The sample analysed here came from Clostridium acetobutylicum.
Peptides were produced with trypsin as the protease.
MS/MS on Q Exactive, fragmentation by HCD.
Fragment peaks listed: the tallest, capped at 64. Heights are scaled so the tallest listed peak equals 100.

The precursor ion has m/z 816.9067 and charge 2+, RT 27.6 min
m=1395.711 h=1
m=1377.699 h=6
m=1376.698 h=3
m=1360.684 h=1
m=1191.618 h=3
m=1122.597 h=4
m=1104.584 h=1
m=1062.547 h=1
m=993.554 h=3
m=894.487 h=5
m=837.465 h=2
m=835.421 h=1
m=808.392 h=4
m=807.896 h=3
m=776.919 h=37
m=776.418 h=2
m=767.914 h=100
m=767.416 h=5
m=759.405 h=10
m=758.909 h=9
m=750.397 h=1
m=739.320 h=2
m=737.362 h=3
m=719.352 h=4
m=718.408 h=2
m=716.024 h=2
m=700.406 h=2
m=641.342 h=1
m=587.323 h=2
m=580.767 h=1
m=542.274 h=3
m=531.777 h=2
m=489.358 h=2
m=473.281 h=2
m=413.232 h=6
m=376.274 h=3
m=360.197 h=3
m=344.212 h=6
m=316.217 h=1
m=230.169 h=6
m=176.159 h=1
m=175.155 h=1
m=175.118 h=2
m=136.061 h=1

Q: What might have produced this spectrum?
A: [TMT6plex]-NS[Phospho]EVGHLNIGAGR - 99%

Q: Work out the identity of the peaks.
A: 175.118 is y1, 230.169 is whole tag, 316.217 is a1, 344.212 is b1, 360.197 is y4, 413.232 is b2-H3PO4, 473.281 is y5, 531.777 is b8-H3PO4++, 542.274 is b3-H3PO4, 580.767 is b8++, 587.323 is y6, 641.342 is b4-H3PO4, 700.406 is y7, 739.320 is b4, 767.914 is prec-H3PO4++, 807.896 is prec-H2O++, 808.392 is prec-NH3++, 835.421 is b6-H3PO4, 837.465 is y8, 894.487 is y9, 993.554 is y10, 1062.547 is b8-H3PO4, 1104.584 is y11-H2O, 1122.597 is y11, 1191.618 is y12-H3PO4

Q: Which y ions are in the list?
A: y1, y4, y5, y6, y7, y8, y9, y10 and y11.

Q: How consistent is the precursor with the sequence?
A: Error +0.3 ppm vs. calculated m/z 816.9065.

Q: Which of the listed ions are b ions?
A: b1, b4 and b8.